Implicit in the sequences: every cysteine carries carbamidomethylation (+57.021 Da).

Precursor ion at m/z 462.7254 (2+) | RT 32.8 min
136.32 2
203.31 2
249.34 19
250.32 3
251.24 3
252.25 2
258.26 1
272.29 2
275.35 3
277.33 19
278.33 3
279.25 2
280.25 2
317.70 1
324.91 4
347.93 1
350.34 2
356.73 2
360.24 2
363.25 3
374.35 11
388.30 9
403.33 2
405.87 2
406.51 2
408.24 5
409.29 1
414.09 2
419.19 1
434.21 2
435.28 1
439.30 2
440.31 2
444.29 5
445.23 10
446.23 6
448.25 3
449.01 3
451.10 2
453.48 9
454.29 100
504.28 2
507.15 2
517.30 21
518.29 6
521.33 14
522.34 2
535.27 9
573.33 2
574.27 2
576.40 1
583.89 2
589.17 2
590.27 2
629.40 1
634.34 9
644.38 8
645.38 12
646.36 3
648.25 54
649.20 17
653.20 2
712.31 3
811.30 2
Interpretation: LYMGGMPR [high, 95%]
Formula: C40H65N11O10S2 | Monoisotopic mass: 923.4357 Da | Error: +0.6 ppm | Backbone bonds with an ion: 3 of 7 | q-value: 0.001 | Source protein: RRM domain-containing protein (CHLRE_03g169150v5, A0A2K3DWY6) | Protein positions: 193-200 | Protein's organism: Chlamydomonas reinhardtii | Neutral mass: 923.436 Da | Order taken from the database: L1-Y2, G4-M6, P7-R8
Peaks accounted for: 648.25 [y6], 517.30 [y5], 249.34 [a2], 277.33 [b2], 649.20 [y6 isotope], 518.29 [y5 isotope], 408.24 [b3], 324.91 [y6(2+)], 272.29 [y2], 409.29 [b3 isotope]

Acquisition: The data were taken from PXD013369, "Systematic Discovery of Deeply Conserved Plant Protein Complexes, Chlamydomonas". Sampled organism(s): Chlamydomonas reinhardtii. Recorded for this sample: run type: fraction series; material: whole cells; fraction: 50. The peptides come from proteins digested with trypsin. Fragmentation was carried out by CID. Fragment tolerance: 0.5 m/z.